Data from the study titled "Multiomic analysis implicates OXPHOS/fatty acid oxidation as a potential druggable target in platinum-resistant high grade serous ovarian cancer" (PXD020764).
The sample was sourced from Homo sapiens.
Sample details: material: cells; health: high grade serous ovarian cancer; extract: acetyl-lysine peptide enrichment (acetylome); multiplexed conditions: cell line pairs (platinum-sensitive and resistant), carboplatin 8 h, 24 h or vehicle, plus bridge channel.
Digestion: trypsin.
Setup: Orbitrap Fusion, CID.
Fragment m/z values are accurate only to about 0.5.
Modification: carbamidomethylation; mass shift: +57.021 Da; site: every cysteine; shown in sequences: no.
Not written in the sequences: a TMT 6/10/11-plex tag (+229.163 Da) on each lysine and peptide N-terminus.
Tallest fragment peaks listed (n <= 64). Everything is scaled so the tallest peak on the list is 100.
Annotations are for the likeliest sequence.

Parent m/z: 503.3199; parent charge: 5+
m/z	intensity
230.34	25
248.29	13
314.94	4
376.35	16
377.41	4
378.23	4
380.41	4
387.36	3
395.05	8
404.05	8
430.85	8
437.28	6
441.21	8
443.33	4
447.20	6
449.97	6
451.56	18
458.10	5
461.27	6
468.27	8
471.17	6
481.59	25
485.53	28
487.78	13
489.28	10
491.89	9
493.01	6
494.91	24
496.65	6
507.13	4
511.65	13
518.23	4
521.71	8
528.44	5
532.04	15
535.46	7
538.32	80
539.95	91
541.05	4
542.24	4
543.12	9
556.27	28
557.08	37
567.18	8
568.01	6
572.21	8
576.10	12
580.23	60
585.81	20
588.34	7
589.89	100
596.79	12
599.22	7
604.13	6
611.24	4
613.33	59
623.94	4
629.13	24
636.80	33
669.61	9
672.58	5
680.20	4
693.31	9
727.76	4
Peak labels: 376.35 -> y1 +K | 489.28 -> y2 +L | 468.27 -> y9³⁺ | 538.32 -> y11³⁺ +PL | 451.56 -> b5²⁺ | 556.27 -> b7²⁺ +PL | 613.33 -> b8²⁺ +I | 669.61 -> b9²⁺ +I | 377.41 -> y1 13C
Proposed sequence: LRECLPLIIFLRNRLK (prob. 0.98)
PTMs: only the fixed ones
Formula: C110[13C]8H204N30[15N]2O25S
Calculated mass: 2511.5605 Da
Mass error: +1.0 ppm
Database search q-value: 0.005
Species: Homo sapiens
Stretches of unproven order: L1-L5, P6-L7, F10-R14